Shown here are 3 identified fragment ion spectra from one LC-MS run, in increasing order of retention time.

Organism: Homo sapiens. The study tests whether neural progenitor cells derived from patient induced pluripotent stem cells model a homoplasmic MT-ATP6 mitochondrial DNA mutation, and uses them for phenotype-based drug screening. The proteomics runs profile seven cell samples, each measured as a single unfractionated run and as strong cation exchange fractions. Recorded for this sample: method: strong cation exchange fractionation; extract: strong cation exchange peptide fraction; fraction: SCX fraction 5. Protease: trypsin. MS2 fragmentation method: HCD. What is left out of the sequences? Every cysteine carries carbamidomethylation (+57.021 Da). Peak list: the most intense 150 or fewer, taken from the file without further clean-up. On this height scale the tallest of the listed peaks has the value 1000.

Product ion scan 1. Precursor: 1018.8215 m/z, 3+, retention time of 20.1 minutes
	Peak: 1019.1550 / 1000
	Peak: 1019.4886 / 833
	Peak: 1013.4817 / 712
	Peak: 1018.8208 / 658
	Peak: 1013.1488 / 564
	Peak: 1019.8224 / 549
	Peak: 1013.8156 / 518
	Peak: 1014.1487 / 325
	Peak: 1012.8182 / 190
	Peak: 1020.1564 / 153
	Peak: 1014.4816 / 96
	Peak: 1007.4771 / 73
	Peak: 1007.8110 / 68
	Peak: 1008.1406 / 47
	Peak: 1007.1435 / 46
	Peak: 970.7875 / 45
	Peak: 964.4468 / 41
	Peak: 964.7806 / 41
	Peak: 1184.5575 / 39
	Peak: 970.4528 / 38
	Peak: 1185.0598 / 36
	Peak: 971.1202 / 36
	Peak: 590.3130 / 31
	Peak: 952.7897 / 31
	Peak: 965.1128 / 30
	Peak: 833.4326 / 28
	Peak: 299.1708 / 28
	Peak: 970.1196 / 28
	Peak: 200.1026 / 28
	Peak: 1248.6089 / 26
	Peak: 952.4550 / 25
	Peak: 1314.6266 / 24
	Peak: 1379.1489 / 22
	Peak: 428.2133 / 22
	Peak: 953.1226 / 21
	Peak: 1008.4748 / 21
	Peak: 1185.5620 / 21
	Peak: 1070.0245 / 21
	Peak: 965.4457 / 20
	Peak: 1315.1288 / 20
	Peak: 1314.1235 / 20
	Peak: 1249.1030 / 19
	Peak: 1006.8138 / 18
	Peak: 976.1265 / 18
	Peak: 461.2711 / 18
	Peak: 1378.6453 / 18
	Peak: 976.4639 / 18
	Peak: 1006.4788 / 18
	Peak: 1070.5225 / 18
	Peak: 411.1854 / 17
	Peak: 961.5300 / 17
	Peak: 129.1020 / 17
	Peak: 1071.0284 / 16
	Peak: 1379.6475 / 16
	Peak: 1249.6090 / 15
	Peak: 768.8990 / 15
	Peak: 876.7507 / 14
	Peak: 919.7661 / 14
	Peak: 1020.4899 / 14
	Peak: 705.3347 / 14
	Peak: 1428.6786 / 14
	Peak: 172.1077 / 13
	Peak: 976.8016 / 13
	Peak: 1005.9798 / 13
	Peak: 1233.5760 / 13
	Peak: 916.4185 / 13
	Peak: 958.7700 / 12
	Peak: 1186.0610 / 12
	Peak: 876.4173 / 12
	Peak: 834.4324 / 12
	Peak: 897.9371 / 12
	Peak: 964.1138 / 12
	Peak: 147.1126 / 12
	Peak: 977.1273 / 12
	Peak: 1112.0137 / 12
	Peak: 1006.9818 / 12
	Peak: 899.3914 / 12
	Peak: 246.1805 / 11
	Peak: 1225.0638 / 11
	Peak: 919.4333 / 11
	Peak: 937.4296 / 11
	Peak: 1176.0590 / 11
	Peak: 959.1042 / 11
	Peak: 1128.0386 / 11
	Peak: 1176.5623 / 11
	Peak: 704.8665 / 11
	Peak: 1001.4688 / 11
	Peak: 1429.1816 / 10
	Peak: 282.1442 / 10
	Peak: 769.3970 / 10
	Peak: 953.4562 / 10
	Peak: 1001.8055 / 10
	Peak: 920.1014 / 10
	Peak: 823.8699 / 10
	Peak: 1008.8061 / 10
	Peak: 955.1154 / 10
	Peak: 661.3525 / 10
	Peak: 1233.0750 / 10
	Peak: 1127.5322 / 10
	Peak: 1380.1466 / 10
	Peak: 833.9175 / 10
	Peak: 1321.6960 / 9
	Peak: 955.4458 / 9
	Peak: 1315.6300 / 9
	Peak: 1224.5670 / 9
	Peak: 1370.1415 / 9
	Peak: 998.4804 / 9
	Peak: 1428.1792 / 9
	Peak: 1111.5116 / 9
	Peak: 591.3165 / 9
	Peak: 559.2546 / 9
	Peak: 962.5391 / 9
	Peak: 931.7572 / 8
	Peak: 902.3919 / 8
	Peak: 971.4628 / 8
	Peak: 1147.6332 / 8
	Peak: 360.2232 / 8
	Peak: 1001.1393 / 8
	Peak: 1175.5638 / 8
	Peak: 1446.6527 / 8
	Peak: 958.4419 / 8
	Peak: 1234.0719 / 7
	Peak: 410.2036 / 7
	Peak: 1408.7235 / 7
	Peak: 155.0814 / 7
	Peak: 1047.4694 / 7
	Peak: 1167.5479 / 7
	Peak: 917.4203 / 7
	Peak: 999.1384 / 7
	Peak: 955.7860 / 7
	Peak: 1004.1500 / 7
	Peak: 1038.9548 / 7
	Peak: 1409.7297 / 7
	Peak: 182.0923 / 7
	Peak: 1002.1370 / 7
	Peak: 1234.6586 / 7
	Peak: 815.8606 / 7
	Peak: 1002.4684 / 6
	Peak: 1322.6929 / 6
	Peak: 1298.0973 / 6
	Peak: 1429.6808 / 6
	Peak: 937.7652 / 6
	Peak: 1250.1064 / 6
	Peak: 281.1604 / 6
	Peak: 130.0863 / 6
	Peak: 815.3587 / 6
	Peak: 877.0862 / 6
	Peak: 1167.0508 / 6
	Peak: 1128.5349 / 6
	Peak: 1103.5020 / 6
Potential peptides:
1. QAVEMKNDKSEEEQSSSSVKKDETNVK: 0.99
PTMs: none; Formula: C123H208N36O52S; Protein's organism: Homo sapiens
Assigned peaks: p 3+ isotope (1019.1550), p 3+ 2nd isotope (1019.4886), p-NH3 3+ isotope (1013.4817), p 3+ (1018.8208), p-NH3 3+ (1013.1488), p 3+ 3rd isotope (1019.8224), p-NH3 3+ 2nd isotope (1013.8156), p-NH3 3+ 3rd isotope (1014.1487), p-H2O 3+ (1012.8182), y21 2+ (1184.5575), y21 2+ isotope (1185.0598), y5 (590.3130), y25 3+ isotope (952.7897), y7 (833.4326), b3 (299.1708), b2 (200.1026), y22 2+ (1248.6089), y25 3+ (952.4550), y23 2+ isotope (1314.6266), y24 2+ isotope (1379.1489), b4 (428.2133), y25 3+ 2nd isotope (953.1226), y21 2+ 2nd isotope (1185.5620), y19 2+ (1070.0245), y23 2+ 2nd isotope (1315.1288), y23 2+ (1314.1235), y22 2+ isotope (1249.1030), y4 (461.2711), y24 2+ (1378.6453), y18 2+ isotope (1006.4788), y19 2+ isotope (1070.5225), b4-NH3 (411.1854), y8 (961.5300), y1-H2O (129.1020), y19 2+ 2nd isotope (1071.0284), y24 2+ 2nd isotope (1379.6475), y22 2+ 2nd isotope (1249.6090), y14 2+ (768.8990), y24 3+ isotope (919.7661), y6 (705.3347), y25 2+ isotope (1428.6786), a2 (172.1077), y18 2+ (1005.9798), b22 2+ isotope (1233.5760), b8 (916.4185), y21 2+ 3rd isotope (1186.0610), y7 isotope (834.4324), y16 2+ (897.9371), y1 (147.1126), b20 2+ isotope (1112.0137), y18 2+ 2nd isotope (1006.9818), b8-NH3 (899.3914), y2 (246.1805), b22-NH3 2+ isotope (1225.0638), y24 3+ (919.4333), b21 2+ isotope (1176.0590), y20 2+ isotope (1128.0386), b21 2+ 2nd isotope (1176.5623), y13 2+ (704.8665), y25 2+ 2nd isotope (1429.1816), b3-NH3 (282.1442), y14 2+ isotope (769.3970), y25 3+ 3rd isotope (953.4562), y24 3+ 2nd isotope (920.1014), b14 2+ (823.8699), y12 2+ (661.3525), b22 2+ (1233.0750), y20 2+ (1127.5322), y24 2+ 3rd isotope (1380.1466), y12 (1321.6960), y23 2+ 3rd isotope (1315.6300), b22-NH3 2+ (1224.5670), y24-NH3 2+ (1370.1415), y25 2+ (1428.1792), b20 2+ (1111.5116), y5 isotope (591.3165), b5 (559.2546), y8 isotope (962.5391), b16-NH3 2+ (902.3919), y10 (1147.6332), y3 (360.2232), b21 2+ (1175.5638), b22 2+ 2nd isotope (1234.0719), b4-H2O (410.2036), y13 (1408.7235), b19 2+ (1047.4694), b21-NH3 2+ isotope (1167.5479), b8 isotope (917.4203), b19-NH3 2+ (1038.9548), y13 isotope (1409.7297), b2-H2O (182.0923), y11 (1234.6586), b14-NH3 2+ isotope (815.8606), y12 isotope (1322.6929), y25 2+ 3rd isotope (1429.6808), y22 2+ 3rd isotope (1250.1064), b3-H2O (281.1604), y1-NH3 (130.0863), b14-NH3 2+ (815.3587), b21-NH3 2+ (1167.0508), y20 2+ 2nd isotope (1128.5349)

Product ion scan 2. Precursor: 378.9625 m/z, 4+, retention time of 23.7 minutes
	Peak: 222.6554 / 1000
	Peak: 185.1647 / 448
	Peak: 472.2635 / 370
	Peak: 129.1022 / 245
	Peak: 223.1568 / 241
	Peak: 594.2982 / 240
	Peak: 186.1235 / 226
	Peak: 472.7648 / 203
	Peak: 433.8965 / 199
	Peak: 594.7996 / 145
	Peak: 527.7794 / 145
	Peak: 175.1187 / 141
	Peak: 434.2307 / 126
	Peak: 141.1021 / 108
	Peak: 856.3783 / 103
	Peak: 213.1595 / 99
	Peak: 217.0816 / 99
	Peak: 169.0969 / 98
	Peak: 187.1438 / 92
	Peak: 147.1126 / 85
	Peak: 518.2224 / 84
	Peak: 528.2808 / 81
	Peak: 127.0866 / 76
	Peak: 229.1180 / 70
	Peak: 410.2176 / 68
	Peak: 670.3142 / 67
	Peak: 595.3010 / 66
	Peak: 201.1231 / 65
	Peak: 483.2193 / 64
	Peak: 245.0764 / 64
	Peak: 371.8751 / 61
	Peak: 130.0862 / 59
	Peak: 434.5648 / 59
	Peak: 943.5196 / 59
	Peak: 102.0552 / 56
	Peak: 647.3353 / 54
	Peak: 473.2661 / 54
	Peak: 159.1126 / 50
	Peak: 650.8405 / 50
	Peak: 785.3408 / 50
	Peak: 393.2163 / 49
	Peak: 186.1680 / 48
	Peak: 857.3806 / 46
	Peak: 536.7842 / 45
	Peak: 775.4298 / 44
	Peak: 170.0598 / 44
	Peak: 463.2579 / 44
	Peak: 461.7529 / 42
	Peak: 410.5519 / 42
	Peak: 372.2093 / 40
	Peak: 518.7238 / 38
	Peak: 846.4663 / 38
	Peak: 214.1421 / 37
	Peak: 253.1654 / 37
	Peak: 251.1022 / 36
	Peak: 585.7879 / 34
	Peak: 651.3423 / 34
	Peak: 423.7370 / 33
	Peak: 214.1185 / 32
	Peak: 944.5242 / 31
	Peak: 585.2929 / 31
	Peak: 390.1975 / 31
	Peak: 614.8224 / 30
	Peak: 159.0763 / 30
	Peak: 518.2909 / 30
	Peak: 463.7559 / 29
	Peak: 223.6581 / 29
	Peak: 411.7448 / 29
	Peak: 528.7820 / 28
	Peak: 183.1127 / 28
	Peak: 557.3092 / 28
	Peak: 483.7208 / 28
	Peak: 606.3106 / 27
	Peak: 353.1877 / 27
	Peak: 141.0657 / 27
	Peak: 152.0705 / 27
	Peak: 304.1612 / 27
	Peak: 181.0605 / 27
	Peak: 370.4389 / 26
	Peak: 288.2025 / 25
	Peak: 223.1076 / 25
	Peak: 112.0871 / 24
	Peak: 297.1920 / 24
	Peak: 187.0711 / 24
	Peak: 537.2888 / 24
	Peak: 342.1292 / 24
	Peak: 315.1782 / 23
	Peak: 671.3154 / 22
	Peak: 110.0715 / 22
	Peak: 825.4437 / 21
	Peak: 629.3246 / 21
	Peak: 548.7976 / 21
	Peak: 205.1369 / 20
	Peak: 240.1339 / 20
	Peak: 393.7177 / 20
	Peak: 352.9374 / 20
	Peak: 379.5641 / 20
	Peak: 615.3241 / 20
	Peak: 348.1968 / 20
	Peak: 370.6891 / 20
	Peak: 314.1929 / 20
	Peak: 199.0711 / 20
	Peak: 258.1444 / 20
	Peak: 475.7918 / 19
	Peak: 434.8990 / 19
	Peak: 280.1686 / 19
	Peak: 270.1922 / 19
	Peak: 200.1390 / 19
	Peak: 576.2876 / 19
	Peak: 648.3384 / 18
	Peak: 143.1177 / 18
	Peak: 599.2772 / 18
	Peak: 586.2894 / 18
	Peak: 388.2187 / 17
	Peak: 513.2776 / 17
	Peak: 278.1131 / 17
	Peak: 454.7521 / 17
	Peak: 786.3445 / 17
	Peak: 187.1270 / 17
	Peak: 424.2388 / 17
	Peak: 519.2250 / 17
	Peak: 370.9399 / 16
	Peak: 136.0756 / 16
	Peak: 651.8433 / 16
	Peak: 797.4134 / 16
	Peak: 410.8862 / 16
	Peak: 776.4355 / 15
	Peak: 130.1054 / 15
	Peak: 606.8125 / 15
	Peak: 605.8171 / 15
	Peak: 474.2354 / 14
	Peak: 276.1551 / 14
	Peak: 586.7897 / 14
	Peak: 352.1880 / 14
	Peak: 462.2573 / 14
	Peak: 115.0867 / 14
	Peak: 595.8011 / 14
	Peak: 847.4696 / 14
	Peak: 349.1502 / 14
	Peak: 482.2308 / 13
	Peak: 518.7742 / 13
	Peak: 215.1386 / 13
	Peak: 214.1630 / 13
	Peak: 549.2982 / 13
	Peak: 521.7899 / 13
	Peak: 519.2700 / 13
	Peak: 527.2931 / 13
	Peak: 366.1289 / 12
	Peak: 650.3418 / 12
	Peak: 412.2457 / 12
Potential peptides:
1. LVIDEPAKEKNEK: 0.99
PTMs: none; Formula: C66H113N17O23; Protein's organism: Homo sapiens
Assigned peaks: a2 (185.1647), y8 2+ (472.2635), y1-H2O (129.1022), y10 2+ (594.2982), y8 2+ isotope (472.7648), y10 2+ isotope (594.7996), y9-H2O 2+ (527.7794), b2 (213.1595), y1 (147.1126), y9-H2O 2+ isotope (528.2808), y10 2+ 2nd isotope (595.3010), y1-NH3 (130.0862), y8 (943.5196), immonium E (102.0552), y5 (647.3353), y8 2+ 2nd isotope (473.2661), y11 2+ (650.8405), a2 isotope (186.1680), y9 2+ (536.7842), y6 (775.4298), y8-H2O 2+ (463.2579), y7 (846.4663), y10-NH3 2+ (585.7879), y11 2+ isotope (651.3423), y7 2+ (423.7370), y8 isotope (944.5242), y10-H2O 2+ (585.2929), y3 (390.1975), y4 (518.2909), y8-H2O 2+ isotope (463.7559), y9-H2O 2+ 2nd isotope (528.7820), PAK internal (297.1920), y9 2+ isotope (537.2888), DEP internal (342.1292), y8 3+ (315.1782), y5-H2O (629.3246), y2-H2O (258.1444), y5 isotope (648.3384), y10-NH3 2+ isotope (586.2894), y6 2+ (388.2187), y7 2+ isotope (424.2388), y11 2+ 2nd isotope (651.8433), y6 isotope (776.4355), y1-H2O isotope (130.1054), y2 (276.1551), y10-NH3 2+ 2nd isotope (586.7897), y10 2+ 3rd isotope (595.8011), y7 isotope (847.4696), b2 isotope (214.1630)

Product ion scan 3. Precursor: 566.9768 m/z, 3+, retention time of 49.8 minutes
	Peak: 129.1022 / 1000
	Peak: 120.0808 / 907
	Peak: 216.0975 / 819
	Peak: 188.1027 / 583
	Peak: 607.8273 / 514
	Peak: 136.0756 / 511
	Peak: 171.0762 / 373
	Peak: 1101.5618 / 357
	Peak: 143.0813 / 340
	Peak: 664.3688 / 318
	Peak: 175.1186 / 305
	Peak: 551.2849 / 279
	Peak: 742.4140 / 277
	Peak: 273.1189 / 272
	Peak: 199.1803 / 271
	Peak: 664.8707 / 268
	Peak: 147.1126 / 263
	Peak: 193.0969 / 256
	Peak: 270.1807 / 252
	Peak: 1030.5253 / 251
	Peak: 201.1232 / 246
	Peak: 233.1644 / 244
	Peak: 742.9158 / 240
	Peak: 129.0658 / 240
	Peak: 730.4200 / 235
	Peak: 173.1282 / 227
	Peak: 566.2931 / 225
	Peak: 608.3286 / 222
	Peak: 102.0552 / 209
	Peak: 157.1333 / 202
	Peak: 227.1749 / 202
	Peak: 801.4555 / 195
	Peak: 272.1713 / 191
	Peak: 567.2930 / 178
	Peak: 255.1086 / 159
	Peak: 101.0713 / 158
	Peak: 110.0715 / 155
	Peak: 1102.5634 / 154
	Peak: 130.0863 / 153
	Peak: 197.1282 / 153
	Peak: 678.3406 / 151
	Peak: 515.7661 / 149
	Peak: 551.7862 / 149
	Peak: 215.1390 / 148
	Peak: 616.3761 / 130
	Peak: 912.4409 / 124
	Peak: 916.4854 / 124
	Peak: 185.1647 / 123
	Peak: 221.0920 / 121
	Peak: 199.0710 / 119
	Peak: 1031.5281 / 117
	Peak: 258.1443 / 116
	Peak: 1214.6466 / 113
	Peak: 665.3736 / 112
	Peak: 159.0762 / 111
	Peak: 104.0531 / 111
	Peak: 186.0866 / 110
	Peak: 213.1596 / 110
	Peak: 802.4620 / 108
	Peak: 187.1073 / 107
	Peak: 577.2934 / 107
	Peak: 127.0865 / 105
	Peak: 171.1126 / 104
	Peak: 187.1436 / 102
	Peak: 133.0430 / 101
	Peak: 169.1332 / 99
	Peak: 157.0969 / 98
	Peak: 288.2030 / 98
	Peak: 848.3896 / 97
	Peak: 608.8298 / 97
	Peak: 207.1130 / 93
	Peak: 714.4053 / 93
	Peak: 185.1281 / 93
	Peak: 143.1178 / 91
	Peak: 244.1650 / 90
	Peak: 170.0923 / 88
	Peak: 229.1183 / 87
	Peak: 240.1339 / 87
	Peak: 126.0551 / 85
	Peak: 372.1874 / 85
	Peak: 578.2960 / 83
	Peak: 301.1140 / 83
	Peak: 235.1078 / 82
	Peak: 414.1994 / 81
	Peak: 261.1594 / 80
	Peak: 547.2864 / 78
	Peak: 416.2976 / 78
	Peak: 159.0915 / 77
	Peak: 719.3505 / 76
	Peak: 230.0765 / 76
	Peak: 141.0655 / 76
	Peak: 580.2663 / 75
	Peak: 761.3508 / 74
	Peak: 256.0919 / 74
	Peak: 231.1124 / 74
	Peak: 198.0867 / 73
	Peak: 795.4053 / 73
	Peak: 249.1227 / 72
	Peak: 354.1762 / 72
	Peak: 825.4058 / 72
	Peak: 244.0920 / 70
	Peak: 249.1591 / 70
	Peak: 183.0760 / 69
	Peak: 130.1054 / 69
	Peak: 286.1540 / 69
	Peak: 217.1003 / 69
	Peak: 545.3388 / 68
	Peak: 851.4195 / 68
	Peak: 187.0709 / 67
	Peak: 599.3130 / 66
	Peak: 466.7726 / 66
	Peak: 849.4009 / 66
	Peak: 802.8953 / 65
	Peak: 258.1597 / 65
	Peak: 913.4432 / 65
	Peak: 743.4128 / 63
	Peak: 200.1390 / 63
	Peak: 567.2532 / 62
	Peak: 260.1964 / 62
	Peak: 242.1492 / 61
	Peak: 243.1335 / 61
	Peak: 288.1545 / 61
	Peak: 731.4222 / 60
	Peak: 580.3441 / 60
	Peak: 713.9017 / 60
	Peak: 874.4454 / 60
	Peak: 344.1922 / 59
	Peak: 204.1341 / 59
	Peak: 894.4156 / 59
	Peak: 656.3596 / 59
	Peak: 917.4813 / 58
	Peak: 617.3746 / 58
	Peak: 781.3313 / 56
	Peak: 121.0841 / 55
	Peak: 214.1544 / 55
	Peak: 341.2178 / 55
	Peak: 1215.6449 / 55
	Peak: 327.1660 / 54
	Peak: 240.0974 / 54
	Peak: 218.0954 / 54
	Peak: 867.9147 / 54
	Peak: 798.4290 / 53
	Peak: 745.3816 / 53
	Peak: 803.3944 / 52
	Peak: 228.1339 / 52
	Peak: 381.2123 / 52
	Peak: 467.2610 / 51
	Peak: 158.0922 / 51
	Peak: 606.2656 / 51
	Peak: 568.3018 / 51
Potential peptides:
1. NTGVILANDANAERLK: 0.99
PTMs: none; Formula: C71H123N23O25; Protein's organism: Homo sapiens
Assigned peaks: y1-H2O (129.1022), b2 (216.0975), a2 (188.1027), y11 2+ (607.8273), y10 (1101.5618), y12 2+ (664.3688), y10 2+ (551.2849), y14 2+ (742.4140), b3 (273.1189), y12 2+ isotope (664.8707), y1 (147.1126), GVI internal (270.1807), y9 (1030.5253), y14 2+ isotope (742.9158), y6 (730.4200), y11 2+ isotope (608.3286), immonium E (102.0552), y7 (801.4555), b3-H2O (255.1086), y10 isotope (1102.5634), y1-NH3 (130.0863), y9 2+ (515.7661), y10 2+ isotope (551.7862), y5 (616.3761), y8 (916.4854), b2-NH3 (199.0710), y9 isotope (1031.5281), TGV internal (258.1443), y11 (1214.6466), y12 2+ 2nd isotope (665.3736), y7 isotope (802.4620), y11 2+ 2nd isotope (608.8298), y13 2+ isotope (714.4053), TGV-H2O internal (240.1339), b4 (372.1874), AND internal (301.1140), LAND internal (414.1994), y3 (416.2976), b3-NH3 (256.0919), b2-H2O (198.0867), b4-H2O (354.1762), y1-H2O isotope (130.1054), b2 isotope (217.1003), y4 (545.3388), y11-NH3 2+ (599.3130), y14 2+ 2nd isotope (743.4128), y3-NH3 2+ (200.1390), y2 (260.1964), y6 isotope (731.4222), b6-H2O (580.3441), y13 2+ (713.9017), a4 (344.1922), y8 isotope (917.4813), y5 isotope (617.3746), y11 isotope (1215.6449), b5-H2O (467.2610)